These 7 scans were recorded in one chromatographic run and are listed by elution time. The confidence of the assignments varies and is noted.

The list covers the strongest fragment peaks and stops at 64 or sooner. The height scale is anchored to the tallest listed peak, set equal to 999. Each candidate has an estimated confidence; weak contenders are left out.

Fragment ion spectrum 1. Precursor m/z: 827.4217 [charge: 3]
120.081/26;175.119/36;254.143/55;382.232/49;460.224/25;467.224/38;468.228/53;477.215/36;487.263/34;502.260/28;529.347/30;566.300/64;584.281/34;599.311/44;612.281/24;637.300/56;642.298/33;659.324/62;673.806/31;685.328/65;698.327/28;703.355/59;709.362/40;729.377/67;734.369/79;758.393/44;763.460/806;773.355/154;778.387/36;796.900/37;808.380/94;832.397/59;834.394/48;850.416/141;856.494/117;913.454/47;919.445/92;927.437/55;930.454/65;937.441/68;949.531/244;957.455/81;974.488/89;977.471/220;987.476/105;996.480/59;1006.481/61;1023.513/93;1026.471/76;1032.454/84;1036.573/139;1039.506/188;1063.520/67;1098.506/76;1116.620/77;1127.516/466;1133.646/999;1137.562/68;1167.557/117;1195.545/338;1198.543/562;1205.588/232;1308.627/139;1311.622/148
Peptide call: TLHDVHFSFTC[Carbamidomethyl]PSSVPHQILR isolated at M+2 [high]
PTMs: carbamidomethylation on C11 | Chemical formula: C111H168N32O31S | Monoisotopic mass: 2477.2274 Da | Order not fixed by the main ion series: T1-D4, S8-C11, P12-V15, P16-H17, Q18-L20
Ions assigned:
120.081	immonium F
175.119	y1
382.232	y6 2+
460.224	b8-H2O 2+
467.224	b4
529.347	y4
566.300	b5
584.281	b10-H2O 2+
703.355	b6
763.460	y6
850.416	b7
919.445	b8-H2O
1116.620	y10-NH3
1133.646	y10
1167.557	b10-H2O

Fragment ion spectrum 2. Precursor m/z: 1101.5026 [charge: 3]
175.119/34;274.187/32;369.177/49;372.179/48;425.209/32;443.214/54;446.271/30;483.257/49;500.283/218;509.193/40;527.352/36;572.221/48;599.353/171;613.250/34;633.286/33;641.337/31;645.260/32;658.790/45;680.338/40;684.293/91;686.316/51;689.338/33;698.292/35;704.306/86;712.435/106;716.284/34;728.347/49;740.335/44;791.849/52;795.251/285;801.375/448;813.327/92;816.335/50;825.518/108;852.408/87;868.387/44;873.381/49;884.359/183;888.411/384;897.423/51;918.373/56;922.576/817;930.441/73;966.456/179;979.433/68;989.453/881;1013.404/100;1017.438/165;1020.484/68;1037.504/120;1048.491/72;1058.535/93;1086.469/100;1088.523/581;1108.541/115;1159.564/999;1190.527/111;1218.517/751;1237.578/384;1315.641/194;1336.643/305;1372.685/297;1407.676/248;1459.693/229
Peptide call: EIEAPAAEDEAEAEISDASGGVAVTSPAAEEER isolated at M+2 [fairly high]
PTMs: none | Chemical formula: C135H214N36O60 | Monoisotopic mass: 3299.4801 Da | Source protein: Putative transmembrane protein (BN1205_004560, V4ZPQ2) | Species: Toxoplasma gondii | Order not fixed by the main ion series: E1-E3, P5-A18, G21-V22, P27-A28, A29-E32
Ions assigned:
175.119	y1
369.177	int(EAPA)
372.179	b3
425.209	b4-H2O
443.214	b4
613.250	int(PAAEDE)
633.286	y5
686.316	y6-H2O
801.375	y7
888.411	y8
989.453	y9
1088.523	y10
1159.564	y11
1315.641	y13
1372.685	y14
1459.693	y15

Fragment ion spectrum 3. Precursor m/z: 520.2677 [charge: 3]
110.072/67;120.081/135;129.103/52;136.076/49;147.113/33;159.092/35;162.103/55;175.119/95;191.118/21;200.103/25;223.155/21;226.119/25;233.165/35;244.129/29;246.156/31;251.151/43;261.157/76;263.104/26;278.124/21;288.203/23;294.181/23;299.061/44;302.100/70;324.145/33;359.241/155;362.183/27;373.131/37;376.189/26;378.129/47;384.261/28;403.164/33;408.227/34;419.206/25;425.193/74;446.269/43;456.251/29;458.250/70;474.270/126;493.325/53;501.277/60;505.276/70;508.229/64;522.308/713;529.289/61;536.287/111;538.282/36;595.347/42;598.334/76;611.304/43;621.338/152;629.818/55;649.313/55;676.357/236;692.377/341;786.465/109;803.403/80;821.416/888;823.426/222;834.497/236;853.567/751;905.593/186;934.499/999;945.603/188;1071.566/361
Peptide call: AQTWHLEAFDLAR isolated at M+1 [high]
PTMs: none | Chemical formula: C71H104N20O20 | Monoisotopic mass: 1556.7736 Da | Order not fixed by the main ion series: A1-Q2, T3-W4
Ions assigned:
110.072	immonium H
120.081	immonium F
159.092	immonium W
175.119	y1
200.103	b2
223.155	int(HL-CO)
246.156	y2
251.151	int(HL)
263.104	int(FD)
324.145	int(WH)
359.241	y3
376.189	int(FDL)
425.193	b7-NH3 2+
456.251	y4-H2O
474.270	y4
536.287	y9 2+
538.282	int(TWHL)
621.338	y5
692.377	y6
803.403	y7-H2O
821.416	y7
934.499	y8
1071.566	y9

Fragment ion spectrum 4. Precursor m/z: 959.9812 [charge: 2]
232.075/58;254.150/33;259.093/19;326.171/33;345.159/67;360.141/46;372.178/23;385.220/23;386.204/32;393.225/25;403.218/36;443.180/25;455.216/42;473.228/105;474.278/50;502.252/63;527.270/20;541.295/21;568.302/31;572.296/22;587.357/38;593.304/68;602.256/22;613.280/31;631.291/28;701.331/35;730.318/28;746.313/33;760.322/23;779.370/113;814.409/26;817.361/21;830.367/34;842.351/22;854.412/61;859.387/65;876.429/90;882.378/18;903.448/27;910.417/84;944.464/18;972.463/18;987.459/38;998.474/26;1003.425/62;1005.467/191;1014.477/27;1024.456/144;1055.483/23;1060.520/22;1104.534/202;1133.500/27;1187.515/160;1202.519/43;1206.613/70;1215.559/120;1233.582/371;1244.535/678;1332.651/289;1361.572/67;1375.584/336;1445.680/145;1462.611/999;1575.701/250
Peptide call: LTEELVEVEC[Carbamidomethyl]ELAQQK isolated at M+1 [fairly high]
PTMs: carbamidomethylation on C10 | Chemical formula: C81H136N20O31S | Monoisotopic mass: 1916.9401 Da | Source protein: Phosphohistidine phosphatase (BN1205_053370, V4ZC85) | Species: Toxoplasma gondii | Order not fixed by the main ion series: L1-E4, C10-E11, L12-K16
Ions assigned:
326.171	b3-H2O
360.141	int(TEE)
372.178	int(EEL)
385.220	y3-H2O
386.204	y3-NH3
455.216	b4-H2O
473.228	b4
568.302	b5-H2O
587.357	y5
779.370	y13-NH3 2+
814.409	b7
859.387	y7-NH3
876.429	y7
987.459	y8-H2O
1005.467	y8
1104.534	y9
1215.559	y10-H2O
1233.582	y10
1332.651	y11

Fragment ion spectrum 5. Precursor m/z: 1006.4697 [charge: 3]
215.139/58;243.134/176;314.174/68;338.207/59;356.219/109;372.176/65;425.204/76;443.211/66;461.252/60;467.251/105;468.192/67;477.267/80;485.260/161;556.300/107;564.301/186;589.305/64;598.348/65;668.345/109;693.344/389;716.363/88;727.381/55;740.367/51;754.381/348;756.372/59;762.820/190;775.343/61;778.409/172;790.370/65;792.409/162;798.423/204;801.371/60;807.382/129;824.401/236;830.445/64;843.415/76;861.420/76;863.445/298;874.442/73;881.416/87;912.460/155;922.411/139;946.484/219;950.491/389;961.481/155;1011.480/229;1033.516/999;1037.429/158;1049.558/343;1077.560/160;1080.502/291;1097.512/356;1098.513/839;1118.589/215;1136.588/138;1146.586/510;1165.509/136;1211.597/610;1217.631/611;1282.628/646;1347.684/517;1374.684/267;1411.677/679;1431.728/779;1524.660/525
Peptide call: SFIKDYPVVSIEDPFDQDDW[Dioxidation]GAWQK [low]
Ions assigned:
461.252	y3
589.305	y5
754.381	b6
762.820	y12 2+
807.382	y6
922.411	y7
950.491	b8
1037.429	y8
1049.558	b9
1097.512	b19-NH3 2+
1118.589	b10-H2O
1136.588	b10
1165.509	y9
1524.660	y12

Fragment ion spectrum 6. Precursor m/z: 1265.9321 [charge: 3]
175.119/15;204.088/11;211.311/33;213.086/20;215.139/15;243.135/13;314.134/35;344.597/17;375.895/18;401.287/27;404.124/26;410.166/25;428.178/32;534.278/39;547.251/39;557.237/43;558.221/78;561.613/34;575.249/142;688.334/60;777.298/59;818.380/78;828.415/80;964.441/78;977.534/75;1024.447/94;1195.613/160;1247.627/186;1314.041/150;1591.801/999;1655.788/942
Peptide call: LEPDTNFIFETSEDC[Carbamidomethyl]QVLPTFDAM[Oxidation]GFKEDLLR isolated at M+2 [low]
Ions assigned:
175.119	y1
215.139	a2
243.135	b2
314.134	int(PDT)
401.287	y3
404.124	int(DC[Carbamidomethyl]Q)
428.178	int(PDTN)
575.249	int(PDTNF)
688.334	int(PDTNFI)
828.415	y14 2+
977.534	y8
1195.613	y10
1655.788	y14

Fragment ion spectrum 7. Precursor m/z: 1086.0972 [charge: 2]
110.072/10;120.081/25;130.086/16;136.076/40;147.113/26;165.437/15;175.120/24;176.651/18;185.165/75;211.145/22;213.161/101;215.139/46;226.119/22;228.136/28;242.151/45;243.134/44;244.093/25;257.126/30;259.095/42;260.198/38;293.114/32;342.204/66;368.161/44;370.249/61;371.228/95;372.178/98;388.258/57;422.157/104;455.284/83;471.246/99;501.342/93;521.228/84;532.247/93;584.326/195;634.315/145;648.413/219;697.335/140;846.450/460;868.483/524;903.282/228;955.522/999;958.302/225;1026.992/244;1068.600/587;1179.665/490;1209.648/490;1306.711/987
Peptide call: IVIEEYVQQLSGYFLQLK isolated at M+1 [high]
PTMs: none | Chemical formula: C103H160N22O29 | Monoisotopic mass: 2169.1722 Da | Source protein: Prostaglandin G/H synthase 1 (PTGS1, P23219) | Species: Homo sapiens | Order not fixed by the main ion series: I1-V2, I3-E4, Y6-V7, G12-Y13
Ions assigned:
120.081	immonium F
130.086	y1-NH3
136.076	immonium Y
147.113	y1
185.165	a2
213.161	b2
215.139	int(IE-CO)
228.136	int(VQ)
242.151	int(QL)
243.134	int(IE)
257.126	int(QQ)
259.095	int(EE)
260.198	y2
293.114	int(EY)
342.204	int(VIE)
368.161	int(GYF)
371.228	y3-NH3
372.178	int(IEE)
388.258	y3
422.157	int(EEY)
455.284	b4
471.246	int(VIEE)
501.342	y4
521.228	int(EEYV)
584.326	b5
648.413	y5
846.450	b7
868.483	y7
955.522	y8
1068.600	y9
1306.711	y11-H2O

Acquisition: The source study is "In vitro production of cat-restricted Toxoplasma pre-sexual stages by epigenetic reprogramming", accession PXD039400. The study's record names Homo sapiens and Toxoplasma gondii RH. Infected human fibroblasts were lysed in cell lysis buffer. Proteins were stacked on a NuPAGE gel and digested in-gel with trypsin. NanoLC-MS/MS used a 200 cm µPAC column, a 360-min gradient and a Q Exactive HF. Sample conditions: strain: RH AP2XII-1 mAID / AP2XI-2 mAID; material: infected human foreskin fibroblast cells; genotype: AP2XII-1 and AP2XI-2 conditional double knockdown (auxin-inducible degron); treatment: indole-3-acetic acid (AP2 depletion); time: 48 h; medium: DMEM with 10% fetal bovine serum. Digestion was done with trypsin. The mass spectrometer used for acquisition was Q Exactive HF.